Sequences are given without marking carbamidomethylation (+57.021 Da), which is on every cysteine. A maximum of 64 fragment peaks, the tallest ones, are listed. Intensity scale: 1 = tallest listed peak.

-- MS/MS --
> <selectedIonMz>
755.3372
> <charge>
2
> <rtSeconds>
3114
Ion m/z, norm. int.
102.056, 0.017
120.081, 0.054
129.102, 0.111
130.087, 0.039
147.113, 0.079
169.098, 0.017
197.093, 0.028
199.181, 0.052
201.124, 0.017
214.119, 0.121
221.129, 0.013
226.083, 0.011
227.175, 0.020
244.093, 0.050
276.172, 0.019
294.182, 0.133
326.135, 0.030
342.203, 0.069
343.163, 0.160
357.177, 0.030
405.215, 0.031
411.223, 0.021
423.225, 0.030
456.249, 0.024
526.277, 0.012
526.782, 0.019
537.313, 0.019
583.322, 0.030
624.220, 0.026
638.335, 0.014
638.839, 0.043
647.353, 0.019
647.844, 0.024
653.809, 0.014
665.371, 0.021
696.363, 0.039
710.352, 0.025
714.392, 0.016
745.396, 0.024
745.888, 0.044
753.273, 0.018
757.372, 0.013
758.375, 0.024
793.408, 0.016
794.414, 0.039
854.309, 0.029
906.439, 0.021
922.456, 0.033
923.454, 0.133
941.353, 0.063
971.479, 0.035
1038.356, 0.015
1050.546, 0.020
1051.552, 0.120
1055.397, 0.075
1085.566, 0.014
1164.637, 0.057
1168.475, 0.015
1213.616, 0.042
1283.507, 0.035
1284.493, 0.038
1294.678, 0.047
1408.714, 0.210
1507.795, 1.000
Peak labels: y4 = 624.22, y5 +E = 753.27, y6 +T = 854.31, y7 +S = 941.35, y8 +N = 1055.40, y9 +L = 1168.48, y10 +D = 1283.51, b2 +IL = 227.18, b3 +D = 342.20, y8-NH3 = 1038.36, a2 = 199.18, imm E = 102.06
Best hit: ILDLNSTEECCR
Confidence in the match: very likely, 90%
PTMs: only the fixed ones | Calculated mass: 1508.6599 Da | Precursor mass error: -0.1 ppm | Explained intensity: 12% | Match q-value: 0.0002 | Source protein: GH11924p (Dmel\CG13326, Q7JYM7) | Order not fixed by the main ion series: E9-R12

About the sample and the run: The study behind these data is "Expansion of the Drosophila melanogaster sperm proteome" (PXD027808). Source organism: Drosophila melanogaster. Conditions of this sample: strain: w1118; material: sperm from seminal vesicles; time: 7 days old; medium: cornmeal medium. Digestion: trypsin. The instrument used was Q Exactive.